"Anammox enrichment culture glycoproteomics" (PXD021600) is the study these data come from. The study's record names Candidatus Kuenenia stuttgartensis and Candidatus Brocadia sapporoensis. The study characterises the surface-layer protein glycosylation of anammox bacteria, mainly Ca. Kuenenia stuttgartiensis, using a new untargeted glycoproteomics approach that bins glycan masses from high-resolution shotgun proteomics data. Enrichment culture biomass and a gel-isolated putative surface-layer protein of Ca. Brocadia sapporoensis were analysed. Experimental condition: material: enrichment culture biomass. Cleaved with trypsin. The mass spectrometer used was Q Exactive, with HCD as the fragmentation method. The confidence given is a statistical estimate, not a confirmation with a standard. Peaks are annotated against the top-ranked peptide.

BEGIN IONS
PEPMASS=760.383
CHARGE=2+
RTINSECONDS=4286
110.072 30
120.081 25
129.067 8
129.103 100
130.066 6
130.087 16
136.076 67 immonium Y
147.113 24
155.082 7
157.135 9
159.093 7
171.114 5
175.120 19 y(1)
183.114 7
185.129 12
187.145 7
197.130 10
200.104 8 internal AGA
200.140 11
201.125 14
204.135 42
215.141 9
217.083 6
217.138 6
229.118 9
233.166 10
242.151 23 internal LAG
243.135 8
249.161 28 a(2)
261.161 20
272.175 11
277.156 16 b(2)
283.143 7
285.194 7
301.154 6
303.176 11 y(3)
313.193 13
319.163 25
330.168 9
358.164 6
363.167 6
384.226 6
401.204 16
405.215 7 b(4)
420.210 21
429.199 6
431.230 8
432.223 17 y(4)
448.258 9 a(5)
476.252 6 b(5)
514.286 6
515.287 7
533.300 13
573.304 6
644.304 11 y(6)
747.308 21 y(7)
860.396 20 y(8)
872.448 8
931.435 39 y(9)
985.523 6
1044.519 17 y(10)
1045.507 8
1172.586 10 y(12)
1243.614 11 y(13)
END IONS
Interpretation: YLAGAIAICPDEAGR 99%
Intensity explained: 36%
Cleavages seen: 11 of 14
From protein: Putative PQQ biosynthesis protein C (pqqC, Q1PYI1)
Residues: 57-71
Organism: Kuenenia stuttgartiensis